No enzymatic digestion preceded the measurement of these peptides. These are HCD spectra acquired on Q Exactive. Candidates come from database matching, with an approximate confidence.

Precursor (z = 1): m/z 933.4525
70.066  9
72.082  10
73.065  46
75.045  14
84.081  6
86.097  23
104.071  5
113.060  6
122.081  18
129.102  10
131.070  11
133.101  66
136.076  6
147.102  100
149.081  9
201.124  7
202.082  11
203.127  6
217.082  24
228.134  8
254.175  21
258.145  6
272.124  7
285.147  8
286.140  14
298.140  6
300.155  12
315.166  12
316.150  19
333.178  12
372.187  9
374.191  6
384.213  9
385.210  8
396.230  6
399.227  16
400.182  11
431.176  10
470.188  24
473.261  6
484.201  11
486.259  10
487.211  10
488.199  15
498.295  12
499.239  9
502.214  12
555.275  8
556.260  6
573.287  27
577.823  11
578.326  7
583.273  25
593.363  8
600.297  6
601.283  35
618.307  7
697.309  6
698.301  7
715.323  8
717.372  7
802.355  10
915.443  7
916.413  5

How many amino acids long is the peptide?
9 residues in total.

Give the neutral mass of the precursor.
The value is 932.445 Da, the product of (m/z − 1.00728) and 1.

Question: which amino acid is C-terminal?
Leucine or isoleucine, i.e. L/I.

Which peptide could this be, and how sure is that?
SEVDGLNSL, very strong

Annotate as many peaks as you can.
72.082: imm V
86.097: imm L/I
201.124: y2-H2O
217.082: b2
272.124: int. VDG
286.140: int. DGL
315.166: y3-H2O
316.150: b3
333.178: y3
372.187: int. GLNS
385.210: int. VDGL
400.182: int. DGLN
431.176: b4
470.188: b5-H2O
486.259: y5-NH3
488.199: b5
573.287: a6
583.273: b6-H2O
600.297: y6-H2O
601.283: b6
618.307: y6
697.309: b7-H2O
698.301: b7-NH3
715.323: b7
717.372: y7
802.355: b8
915.443: p-H2O
916.413: p-NH3